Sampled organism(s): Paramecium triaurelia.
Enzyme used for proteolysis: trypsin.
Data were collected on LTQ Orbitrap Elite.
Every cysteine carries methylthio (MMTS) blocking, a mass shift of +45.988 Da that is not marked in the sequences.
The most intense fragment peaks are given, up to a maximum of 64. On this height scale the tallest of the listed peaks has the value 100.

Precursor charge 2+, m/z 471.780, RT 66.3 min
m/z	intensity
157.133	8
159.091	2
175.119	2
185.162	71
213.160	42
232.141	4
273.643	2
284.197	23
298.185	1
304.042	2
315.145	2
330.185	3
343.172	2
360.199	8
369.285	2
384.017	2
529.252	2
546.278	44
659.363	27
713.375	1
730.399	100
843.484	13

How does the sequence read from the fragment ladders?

The precursor sits at m/z 471.780 with charge 2+, so the neutral mass is 941.545 Da.

Beginning at water plus a proton (19.018), read the y ions from the C-terminus:
y1 175.119: +156.101 = R
y2 232.141: +57.022 = G
y3 360.199: +128.058 = Q
y4 546.278: +186.079 = W
y5 659.363: +113.085 = L/I
y6 730.399: +71.036 = A
y7 843.484: +113.085 = L/I
Subtract the last y ion from the whole peptide (MH+): 99.07 = V

The b-ion series, read from the N-terminus, with a start of 1.007 (one proton):
b2 213.160: +212.153 = perhaps L/I + V (order unknown)
b3 284.197: +71.037 = A

The matched peptide reads VLAIWQGR and has a calculated mass of 941.545 Da. The ladders do not distinguish L from I.

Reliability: very high
Matched peaks:
159.091 → Imm-W
175.119 → y1
185.162 → a2
213.160 → b2
232.141 → y2
273.643 → y4++
284.197 → b3
315.145 → int(WQ)
330.185 → y5++
343.172 → y3-NH3
360.199 → y3
529.252 → y4-NH3
546.278 → y4
659.363 → y5
713.375 → y6-NH3
730.399 → y6
843.484 → y7